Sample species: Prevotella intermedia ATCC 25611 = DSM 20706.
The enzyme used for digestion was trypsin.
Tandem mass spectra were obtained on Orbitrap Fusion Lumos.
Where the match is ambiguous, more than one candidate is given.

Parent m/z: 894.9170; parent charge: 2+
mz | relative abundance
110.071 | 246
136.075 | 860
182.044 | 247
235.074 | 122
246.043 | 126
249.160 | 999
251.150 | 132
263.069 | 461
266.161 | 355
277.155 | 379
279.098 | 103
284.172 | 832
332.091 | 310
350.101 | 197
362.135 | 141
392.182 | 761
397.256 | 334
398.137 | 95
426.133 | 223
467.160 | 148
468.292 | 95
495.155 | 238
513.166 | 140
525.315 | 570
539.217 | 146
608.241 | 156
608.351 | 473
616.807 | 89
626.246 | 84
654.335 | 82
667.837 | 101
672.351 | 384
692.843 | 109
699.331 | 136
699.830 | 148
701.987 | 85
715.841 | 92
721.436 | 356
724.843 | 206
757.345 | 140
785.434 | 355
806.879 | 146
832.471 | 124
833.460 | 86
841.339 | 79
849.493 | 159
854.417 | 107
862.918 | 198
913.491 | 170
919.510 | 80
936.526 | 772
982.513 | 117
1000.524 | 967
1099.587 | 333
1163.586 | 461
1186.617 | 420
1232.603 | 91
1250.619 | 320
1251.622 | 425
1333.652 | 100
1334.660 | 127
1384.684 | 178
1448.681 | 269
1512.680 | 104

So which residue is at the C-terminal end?
Lysine, i.e. K.

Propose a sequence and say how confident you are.
LYDM(ox)SYSQLM(ox)GALHK, 99%

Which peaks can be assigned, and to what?
110.071	H immonium
136.075	Y immonium
235.074	internal-M(ox)S
249.160	a(2)
251.150	internal-LH
263.069	internal-DM(ox)
266.161	y(2)-H2O
277.155	b(2)
279.098	internal-YD
284.172	y(2)
332.091	internal-DM(ox)S-H2O
350.101	internal-DM(ox)S
392.182	b(3)
397.256	y(3)
398.137	internal-M(ox)SY
426.133	internal-YDM(ox)
468.292	y(4)
513.166	internal-YDM(ox)S
525.315	y(5)
539.217	b(4)
608.241	b(5)-H2O
608.351	y(6)-CH4SO
616.807	y(11)-H2O^2+
626.246	b(5)
672.351	y(6)
699.331	y(12)^2+
699.830	y(12)^2+ 13C
721.436	y(7)-CH4SO
785.434	y(7)
849.493	y(8)-CH4SO
862.918	precursor-CH4SO^2+
913.491	y(8)
936.526	y(9)-CH4SO
982.513	y(9)-H2O
1000.524	y(9)
1099.587	y(10)-CH4SO
1163.586	y(10)
1186.617	y(11)-CH4SO
1232.603	y(11)-H2O
1250.619	y(11)
1251.622	y(11) 13C
1333.652	y(12)-CH4SO
1334.660	y(12)-CH4SO 13C
1448.681	y(13)-CH4SO
1512.680	y(13)